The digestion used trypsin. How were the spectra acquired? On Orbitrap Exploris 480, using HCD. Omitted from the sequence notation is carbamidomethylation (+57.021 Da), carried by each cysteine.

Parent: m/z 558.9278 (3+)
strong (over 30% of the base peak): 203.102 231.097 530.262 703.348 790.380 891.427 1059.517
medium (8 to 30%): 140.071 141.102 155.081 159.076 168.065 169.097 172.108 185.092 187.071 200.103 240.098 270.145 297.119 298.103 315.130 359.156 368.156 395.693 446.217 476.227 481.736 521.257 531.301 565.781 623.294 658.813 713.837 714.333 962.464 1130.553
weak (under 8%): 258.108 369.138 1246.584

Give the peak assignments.
141.102 -> internal-AP-CO, 159.076 -> internal-AD-CO, 169.097 -> internal-AP, 172.108 -> internal-QA-CO, 187.071 -> internal-AD, 200.103 -> internal-QA, 203.102 -> a2, 231.097 -> b2, 240.098 -> internal-EQ-H2O, 258.108 -> internal-EQ, 270.145 -> internal-PAT, 315.130 -> internal-QAD, 359.156 -> b3, 395.693 -> y7(2+), 446.217 -> y8(2+), 481.736 -> y9(2+), 521.257 -> y10-H2O(2+), 530.262 -> y10(2+), 531.301 -> y4, 565.781 -> y11(2+), 623.294 -> y12(2+), 658.813 -> y13(2+), 703.348 -> y6, 713.837 -> y14-H2O(2+), 714.333 -> y14-NH3(2+), 790.380 -> y7, 891.427 -> y8, 962.464 -> y9, 1059.517 -> y10, 1130.553 -> y11

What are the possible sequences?
TEQADAPATSGDNNRK
P(correct): 0.99
Close rivals: none in contention

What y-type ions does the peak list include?
y4, y6, y7, y8, y9, y10, y11, y12 and y13.

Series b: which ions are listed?
b2 and b3.

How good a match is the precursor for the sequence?
Compared with the calculated m/z (558.9274), the error amounts to +0.6 ppm.

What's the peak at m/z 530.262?
At m/z 530.262: y10(2+), corresponding to the last 10 residues (PATSGDNNRK), charge 2+.